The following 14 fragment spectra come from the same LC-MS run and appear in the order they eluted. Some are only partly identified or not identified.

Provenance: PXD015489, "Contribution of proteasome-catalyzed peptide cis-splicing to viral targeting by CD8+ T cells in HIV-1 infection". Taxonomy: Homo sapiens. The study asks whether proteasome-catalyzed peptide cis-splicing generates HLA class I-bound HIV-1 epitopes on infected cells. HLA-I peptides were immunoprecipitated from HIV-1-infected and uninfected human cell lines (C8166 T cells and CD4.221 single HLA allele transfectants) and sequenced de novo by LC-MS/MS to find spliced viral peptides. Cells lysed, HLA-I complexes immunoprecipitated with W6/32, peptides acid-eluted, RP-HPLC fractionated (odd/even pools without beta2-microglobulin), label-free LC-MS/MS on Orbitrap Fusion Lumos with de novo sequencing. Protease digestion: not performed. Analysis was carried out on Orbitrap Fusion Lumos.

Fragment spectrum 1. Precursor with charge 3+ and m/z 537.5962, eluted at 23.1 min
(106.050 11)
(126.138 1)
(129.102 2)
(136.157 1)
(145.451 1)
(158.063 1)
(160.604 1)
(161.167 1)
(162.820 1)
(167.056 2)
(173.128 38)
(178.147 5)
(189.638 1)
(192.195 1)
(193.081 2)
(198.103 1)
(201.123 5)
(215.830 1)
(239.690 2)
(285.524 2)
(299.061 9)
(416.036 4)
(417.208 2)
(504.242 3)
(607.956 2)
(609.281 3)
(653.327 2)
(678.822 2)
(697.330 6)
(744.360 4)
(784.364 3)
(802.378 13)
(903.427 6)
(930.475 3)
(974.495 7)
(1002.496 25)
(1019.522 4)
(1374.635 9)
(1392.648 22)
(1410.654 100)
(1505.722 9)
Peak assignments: y1 +S at 106.05; y2 +S at 193.08; y7 at 609.28; y17 at 1410.65; b2 +SI at 201.12; b11 at 903.43; b12 +V at 1002.50; b18 at 1505.72; y17-H2O at 1392.65; b18-H2O²⁺ at 744.36; a2 at 173.13; a12 at 974.50
Proposed sequence: SIGGRGSSSGGVKSSGGSS, 0.90
Source protein: Keratin, type II cytoskeletal 1 (KRT1, P04264); Stretches of unproven order: S1-I2, G3-G11, K13-G17

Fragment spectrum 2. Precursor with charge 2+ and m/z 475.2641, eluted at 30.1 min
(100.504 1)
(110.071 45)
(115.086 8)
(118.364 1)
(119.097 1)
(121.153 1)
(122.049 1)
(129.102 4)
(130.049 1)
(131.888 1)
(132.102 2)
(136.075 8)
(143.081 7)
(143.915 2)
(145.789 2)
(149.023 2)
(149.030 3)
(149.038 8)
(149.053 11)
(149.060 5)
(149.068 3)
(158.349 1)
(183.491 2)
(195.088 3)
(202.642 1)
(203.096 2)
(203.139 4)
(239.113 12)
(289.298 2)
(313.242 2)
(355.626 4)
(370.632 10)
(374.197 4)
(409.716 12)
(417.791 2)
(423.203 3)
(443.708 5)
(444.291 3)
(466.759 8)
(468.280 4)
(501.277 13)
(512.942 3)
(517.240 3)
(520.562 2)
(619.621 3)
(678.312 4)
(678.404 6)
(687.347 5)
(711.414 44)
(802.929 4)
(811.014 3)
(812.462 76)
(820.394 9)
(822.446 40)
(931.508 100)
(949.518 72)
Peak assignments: y1 +L at 132.10; y2 +A at 203.14; y5 +PPA at 468.28; y7 +SR at 711.41; y8 +T at 812.46; b2 +HT at 239.11; b7²⁺ at 374.20; b8²⁺ +A at 409.72; prec at 949.52; imm H at 110.07
Proposed sequence: HTSRPPAAL, 0.85 / something unlisted, 0.15
Source protein: PHD finger protein 23 (PHF23, Q9BUL5); Stretches of unproven order: S3-R4, P5-A7

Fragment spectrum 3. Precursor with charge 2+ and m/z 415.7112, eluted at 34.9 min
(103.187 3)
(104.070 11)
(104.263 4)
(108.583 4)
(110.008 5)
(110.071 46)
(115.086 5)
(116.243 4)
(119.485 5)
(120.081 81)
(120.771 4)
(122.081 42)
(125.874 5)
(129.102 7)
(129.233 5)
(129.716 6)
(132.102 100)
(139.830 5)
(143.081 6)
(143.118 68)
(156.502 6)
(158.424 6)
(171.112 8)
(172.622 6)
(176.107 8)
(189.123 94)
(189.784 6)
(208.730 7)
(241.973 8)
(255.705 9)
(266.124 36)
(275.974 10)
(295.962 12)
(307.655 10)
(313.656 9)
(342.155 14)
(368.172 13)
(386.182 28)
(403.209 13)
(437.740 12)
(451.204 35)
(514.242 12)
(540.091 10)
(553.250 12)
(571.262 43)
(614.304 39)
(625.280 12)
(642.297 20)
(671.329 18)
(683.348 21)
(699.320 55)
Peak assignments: y1 +L at 132.10; y2 +G at 189.12; y7 at 683.35; b3 +FTH at 386.18; b4 +Q at 514.24; b5 +G at 571.26; b6 +A at 642.30; b7 +G at 699.32; y2-H2O at 171.11; b3-H2O at 368.17; b5-H2O at 553.25; a6 at 614.30; a7 at 671.33; internal HQ at 266.12; imm H at 110.07; imm F at 120.08
Proposed sequence: FTHQGAGL, 0.95
Source protein: Unconventional myosin-Ig (MYO1G, B0I1T2); Stretches of unproven order: T2-H3

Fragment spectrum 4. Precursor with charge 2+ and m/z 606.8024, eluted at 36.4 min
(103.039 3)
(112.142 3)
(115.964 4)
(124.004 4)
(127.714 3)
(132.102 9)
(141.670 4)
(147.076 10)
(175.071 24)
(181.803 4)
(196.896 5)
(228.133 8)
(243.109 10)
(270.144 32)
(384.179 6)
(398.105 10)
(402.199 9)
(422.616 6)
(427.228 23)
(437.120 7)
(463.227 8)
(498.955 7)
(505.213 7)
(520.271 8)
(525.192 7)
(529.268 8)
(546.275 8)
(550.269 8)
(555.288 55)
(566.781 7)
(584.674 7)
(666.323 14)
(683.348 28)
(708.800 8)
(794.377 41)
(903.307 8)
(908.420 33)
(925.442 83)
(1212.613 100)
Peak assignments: y1 +L at 132.10; y4 +HSA at 427.23; y6 +GA at 555.29; y7 +Q at 683.35; y9 +NQ at 925.44; y9²⁺ at 463.23; b2 +SS at 175.07; b4 +LN at 402.20; y7-NH3 at 666.32; y8-NH3 at 794.38; y9-NH3 at 908.42; b3-H2O at 270.14; a2 at 147.08; internal LN at 228.13; internal NQ at 243.11
Proposed sequence: SSLNQQGAHSAL, 0.99
Source protein: Matrin-3 (MATR3, P43243); Stretches of unproven order: G7-A8, H9-A11

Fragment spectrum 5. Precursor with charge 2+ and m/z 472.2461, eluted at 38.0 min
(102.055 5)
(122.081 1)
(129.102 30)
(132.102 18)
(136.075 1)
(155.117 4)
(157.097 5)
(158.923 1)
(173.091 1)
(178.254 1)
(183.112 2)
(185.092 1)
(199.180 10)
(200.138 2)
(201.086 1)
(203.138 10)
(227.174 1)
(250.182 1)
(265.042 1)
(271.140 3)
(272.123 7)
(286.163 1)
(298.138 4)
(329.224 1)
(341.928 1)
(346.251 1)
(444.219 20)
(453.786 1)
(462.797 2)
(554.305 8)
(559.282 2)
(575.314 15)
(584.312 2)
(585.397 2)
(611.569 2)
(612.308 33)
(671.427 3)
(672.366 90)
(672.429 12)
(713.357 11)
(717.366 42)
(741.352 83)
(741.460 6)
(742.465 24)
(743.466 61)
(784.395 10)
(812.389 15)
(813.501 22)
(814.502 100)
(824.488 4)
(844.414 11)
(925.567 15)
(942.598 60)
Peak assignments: y1 +L at 132.10; y2 +A at 203.14; y8 at 844.41; b2 +VG at 157.10; b3 +N at 271.14; b7 at 741.35; b8 +A at 812.39; a2 at 129.10; a7 at 713.36; a8 at 784.40
Proposed sequence: VGNQNLDAL, 0.75 / something unlisted, 0.25

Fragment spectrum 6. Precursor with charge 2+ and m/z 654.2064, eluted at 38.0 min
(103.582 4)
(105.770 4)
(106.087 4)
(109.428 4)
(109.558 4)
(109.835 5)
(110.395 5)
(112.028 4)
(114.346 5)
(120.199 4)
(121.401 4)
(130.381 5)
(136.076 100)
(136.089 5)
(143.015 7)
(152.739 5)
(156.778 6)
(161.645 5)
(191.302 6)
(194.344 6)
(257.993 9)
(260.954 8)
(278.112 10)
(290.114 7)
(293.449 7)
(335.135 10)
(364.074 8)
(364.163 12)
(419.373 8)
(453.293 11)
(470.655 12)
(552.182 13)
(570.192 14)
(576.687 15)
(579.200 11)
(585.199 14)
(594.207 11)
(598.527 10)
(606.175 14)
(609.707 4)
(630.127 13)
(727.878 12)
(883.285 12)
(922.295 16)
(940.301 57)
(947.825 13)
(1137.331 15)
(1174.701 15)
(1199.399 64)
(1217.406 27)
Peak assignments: -
Proposed sequence: no confident match

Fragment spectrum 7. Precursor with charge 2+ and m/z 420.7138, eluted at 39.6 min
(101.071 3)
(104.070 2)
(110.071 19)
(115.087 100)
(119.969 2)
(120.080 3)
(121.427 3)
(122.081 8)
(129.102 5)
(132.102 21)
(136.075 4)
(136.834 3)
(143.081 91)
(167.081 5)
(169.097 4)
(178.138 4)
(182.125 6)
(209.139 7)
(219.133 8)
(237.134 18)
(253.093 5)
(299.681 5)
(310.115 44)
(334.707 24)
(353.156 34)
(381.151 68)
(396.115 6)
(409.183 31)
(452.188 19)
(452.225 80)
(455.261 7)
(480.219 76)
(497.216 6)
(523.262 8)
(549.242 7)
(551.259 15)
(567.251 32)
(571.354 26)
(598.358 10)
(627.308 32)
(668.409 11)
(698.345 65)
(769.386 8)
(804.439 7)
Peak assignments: y1 +L at 132.10; y2 +S at 219.13; y4 +HV at 455.26; y6 +GD at 627.31; y7 +A at 698.35; y8 +A at 769.39; b2 +AA at 143.08; a2 at 115.09; internal GDH at 310.12; internal AGDH at 381.15; internal GDHV at 409.18; imm H at 110.07
Proposed sequence: AAAGDHVSL, 0.95
Source protein: HBS1-like protein (HBS1L, Q9Y450); Stretches of unproven order: G4-D5, H6-V7

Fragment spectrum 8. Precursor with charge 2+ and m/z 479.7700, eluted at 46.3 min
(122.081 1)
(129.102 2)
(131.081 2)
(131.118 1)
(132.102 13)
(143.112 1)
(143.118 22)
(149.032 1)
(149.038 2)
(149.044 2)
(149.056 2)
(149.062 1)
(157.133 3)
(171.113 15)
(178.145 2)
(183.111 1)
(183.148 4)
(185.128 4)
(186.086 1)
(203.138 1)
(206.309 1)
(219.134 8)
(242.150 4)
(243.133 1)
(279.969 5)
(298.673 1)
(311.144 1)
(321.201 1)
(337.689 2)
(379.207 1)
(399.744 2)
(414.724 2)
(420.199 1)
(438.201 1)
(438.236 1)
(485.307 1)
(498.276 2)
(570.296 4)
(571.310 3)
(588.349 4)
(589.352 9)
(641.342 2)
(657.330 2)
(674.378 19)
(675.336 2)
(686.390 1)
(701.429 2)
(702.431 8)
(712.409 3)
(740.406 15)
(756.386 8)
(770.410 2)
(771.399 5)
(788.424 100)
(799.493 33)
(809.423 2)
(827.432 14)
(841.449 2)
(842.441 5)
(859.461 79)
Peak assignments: y1 +L at 132.10; y2 +S at 219.13; y6 at 674.38; y6²⁺ at 337.69; y7 +N at 788.42; y8 +A at 859.46; b2 +VA at 171.11; b7 at 740.41; b8 +S at 827.43; y7-H2O at 770.41; y7-NH3 at 771.40; y8-H2O at 841.45; y8-NH3 at 842.44; b8-H2O at 809.42; a2 at 143.12; a7 at 712.41; internal AN at 186.09
Proposed sequence: VANLRGESL, 0.95
Source protein: Arrestin domain-containing protein 3 (ARRDC3, Q96B67); Stretches of unproven order: L4-E7

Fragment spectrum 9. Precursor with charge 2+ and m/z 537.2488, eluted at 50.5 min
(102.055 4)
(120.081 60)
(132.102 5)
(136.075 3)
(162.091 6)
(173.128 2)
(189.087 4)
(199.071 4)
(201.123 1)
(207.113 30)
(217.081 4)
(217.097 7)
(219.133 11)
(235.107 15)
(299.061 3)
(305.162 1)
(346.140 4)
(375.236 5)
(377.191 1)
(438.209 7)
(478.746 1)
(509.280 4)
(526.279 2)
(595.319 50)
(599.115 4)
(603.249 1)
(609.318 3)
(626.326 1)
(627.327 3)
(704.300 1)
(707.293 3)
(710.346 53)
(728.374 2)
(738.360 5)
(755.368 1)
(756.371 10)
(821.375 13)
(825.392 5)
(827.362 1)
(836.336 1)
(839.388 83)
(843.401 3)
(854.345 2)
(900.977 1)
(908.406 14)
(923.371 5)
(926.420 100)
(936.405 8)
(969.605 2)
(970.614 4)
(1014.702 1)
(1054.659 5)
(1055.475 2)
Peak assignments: y2 +TV at 219.13; y3 +R at 375.24; y5 +GY at 595.32; y6 +D at 710.35; y7 +E at 839.39; y8 +S at 926.42; b2 +FS at 235.11; y2-H2O at 201.12; y7-H2O at 821.38; y8-H2O at 908.41; b2-H2O at 217.10; b3-H2O at 346.14; a2 at 207.11; internal SE-CO at 189.09; internal SE-H2O at 199.07; internal SE at 217.08; internal GYR at 377.19; imm E at 102.06; imm F at 120.08; imm Y at 136.08
Proposed sequence: FSEDGYRTV, 0.95
Source protein: Frizzled-2 (FZD2, Q14332); Stretches of unproven order: G5-Y6, T8-V9

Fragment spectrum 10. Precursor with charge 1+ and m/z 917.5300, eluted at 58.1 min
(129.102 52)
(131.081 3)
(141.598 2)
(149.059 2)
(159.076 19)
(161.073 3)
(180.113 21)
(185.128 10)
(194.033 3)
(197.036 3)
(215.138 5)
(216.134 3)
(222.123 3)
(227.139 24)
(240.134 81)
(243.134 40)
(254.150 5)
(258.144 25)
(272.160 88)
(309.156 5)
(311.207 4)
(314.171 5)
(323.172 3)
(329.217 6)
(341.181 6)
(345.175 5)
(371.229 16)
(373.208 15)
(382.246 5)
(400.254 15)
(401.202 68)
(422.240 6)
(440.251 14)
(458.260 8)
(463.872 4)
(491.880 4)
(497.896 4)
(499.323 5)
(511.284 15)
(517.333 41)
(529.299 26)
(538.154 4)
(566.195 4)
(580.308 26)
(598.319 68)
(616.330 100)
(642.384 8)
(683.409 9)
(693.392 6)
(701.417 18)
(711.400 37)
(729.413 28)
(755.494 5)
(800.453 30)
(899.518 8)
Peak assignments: y5 at 517.33; b2 +SA at 159.08; b3 +L at 272.16; b4 +E at 401.20; b5 +K at 529.30; b6 +S at 616.33; b7 +L at 729.41; b8 +A at 800.45; y4-H2O at 371.23; y5-H2O at 499.32; b5-H2O at 511.28; b6-H2O at 598.32; b7-H2O at 711.40; a2 at 131.08; a4 at 373.21; a7 at 701.42; prec-H2O at 899.52; internal AL at 185.13; internal LE-CO at 215.14; internal KS at 216.13; internal EK-H2O at 240.13; internal LE at 243.13; internal EK at 258.14; internal KSL-H2O at 311.21; internal ALE at 314.17; internal KSL at 329.22; internal EKS at 345.18; internal KSLA at 400.25; internal LEKS at 458.26
Proposed sequence: SALEKSLAV, 0.90
Stretches of unproven order: S1-A2

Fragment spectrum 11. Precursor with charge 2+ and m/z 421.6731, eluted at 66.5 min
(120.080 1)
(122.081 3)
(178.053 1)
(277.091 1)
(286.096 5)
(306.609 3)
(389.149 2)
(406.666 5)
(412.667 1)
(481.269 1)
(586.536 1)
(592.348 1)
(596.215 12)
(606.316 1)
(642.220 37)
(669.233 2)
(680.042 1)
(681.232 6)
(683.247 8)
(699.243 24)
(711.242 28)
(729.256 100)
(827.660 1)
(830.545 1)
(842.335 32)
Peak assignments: -
Proposed sequence: unidentified

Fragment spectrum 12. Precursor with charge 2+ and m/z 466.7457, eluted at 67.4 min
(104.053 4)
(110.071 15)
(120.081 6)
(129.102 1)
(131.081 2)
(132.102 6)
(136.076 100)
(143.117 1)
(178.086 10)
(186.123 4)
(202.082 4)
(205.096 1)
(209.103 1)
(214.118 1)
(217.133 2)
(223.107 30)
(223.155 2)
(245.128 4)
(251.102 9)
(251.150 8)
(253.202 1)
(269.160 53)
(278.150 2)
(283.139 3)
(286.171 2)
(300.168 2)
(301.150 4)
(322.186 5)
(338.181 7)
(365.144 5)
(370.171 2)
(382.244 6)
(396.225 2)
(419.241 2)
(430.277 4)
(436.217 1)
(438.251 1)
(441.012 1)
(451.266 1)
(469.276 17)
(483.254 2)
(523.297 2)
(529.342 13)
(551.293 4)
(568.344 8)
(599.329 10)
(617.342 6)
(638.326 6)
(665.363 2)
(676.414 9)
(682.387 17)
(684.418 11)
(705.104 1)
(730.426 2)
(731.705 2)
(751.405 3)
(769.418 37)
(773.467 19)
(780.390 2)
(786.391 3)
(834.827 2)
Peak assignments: y1 +L at 132.10; y2 +H at 269.16; y3 +I at 382.24; y4 +S at 469.28; y5 +V at 568.34; y6 +N at 682.39; y7 +S at 769.42; b2 +YS at 251.10; b3 +N at 365.14; y2-H2O at 251.15; y4-H2O at 451.27; y6-NH3 at 665.36; y7-H2O at 751.41; a2 at 223.11; internal NV-CO at 186.12; internal SN at 202.08; internal NV at 214.12; internal SNV-H2O at 283.14; internal SNV at 301.15; internal SIH at 338.18; imm H at 110.07; imm Y at 136.08
Proposed sequence: YSNVSIHL, 0.99
Source protein: Coiled-coil domain-containing protein 82 (CCDC82, Q8N4S0); Stretches of unproven order: none

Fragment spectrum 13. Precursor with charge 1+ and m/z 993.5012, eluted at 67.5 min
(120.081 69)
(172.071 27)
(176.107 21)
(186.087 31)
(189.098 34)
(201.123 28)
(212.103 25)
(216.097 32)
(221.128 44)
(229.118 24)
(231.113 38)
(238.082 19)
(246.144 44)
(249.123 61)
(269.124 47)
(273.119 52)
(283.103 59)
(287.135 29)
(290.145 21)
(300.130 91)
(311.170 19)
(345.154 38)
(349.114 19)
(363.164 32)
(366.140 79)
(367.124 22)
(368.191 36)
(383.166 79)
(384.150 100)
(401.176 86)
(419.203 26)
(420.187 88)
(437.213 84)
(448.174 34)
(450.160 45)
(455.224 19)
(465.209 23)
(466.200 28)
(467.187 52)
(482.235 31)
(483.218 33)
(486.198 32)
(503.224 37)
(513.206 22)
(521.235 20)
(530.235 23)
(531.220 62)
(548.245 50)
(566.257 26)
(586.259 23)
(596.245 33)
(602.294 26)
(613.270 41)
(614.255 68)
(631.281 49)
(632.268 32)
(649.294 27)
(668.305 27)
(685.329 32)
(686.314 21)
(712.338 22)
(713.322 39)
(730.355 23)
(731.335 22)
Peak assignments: y2 +NL at 246.14; b2 +FT at 249.12; b3 +N at 363.16; b4 +G at 420.19; b5 +Q at 548.25; b6 +T at 649.29; b5-H2O at 530.24; b5-NH3 at 531.22; b6-H2O at 631.28; b6-NH3 at 632.27; b7-H2O at 730.36; b7-NH3 at 731.34; a2 at 221.13; internal GQT-H2O at 269.12; internal TNG at 273.12; internal GQT at 287.14; internal NGQ at 300.13; internal TNGQ at 401.18; imm F at 120.08
Proposed sequence: FTNGQTVNL, 0.95
Source protein: DNA-directed RNA polymerase I subunit RPA1 (POLR1A, O95602); Stretches of unproven order: F1-T2, N8-L9

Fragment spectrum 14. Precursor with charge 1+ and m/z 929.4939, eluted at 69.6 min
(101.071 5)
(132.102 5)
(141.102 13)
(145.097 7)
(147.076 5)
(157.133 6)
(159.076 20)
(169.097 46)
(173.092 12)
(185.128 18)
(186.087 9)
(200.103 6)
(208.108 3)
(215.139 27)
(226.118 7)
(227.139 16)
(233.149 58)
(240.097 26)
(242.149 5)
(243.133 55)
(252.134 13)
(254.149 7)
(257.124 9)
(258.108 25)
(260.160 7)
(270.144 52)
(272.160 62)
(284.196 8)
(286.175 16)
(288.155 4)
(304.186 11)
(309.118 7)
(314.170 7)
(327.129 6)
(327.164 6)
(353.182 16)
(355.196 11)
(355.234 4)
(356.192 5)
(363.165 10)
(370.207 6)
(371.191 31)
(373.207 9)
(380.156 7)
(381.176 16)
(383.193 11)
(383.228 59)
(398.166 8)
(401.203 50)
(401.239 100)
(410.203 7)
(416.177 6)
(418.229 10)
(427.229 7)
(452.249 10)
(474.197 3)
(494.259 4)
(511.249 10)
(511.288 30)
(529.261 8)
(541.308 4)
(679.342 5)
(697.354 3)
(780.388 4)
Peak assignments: y1 +L at 132.10; y2 +T at 233.15; y3 +A at 304.19; y4 +P at 401.24; b2 +SA at 159.08; b3 +L at 272.16; b4 +E at 401.20; b5 +Q at 529.26; b7 +PA at 697.35; y2-H2O at 215.14; y3-H2O at 286.18; y4-H2O at 383.23; y5-H2O at 511.29; b4-H2O at 383.19; b5-H2O at 511.25; b7-H2O at 679.34; b8-H2O at 780.39; a4 at 373.21; internal PA-CO at 141.10; internal AT-CO at 145.10; internal AL-CO at 157.13; internal PA at 169.10; internal AT at 173.09; internal AL at 185.13; internal QP at 226.12; internal EQ-H2O at 240.10; internal LE at 243.13; internal PAT-H2O at 252.13; internal EQ at 258.11; internal PAT at 270.14; internal ALE at 314.17; internal LEQ-H2O at 353.18; internal LEQ at 371.19; imm Q at 101.07
Proposed sequence: SALEQPATL, 0.99
Source protein: PR domain zinc finger protein 2 (PRDM2, Q13029); Stretches of unproven order: S1-A2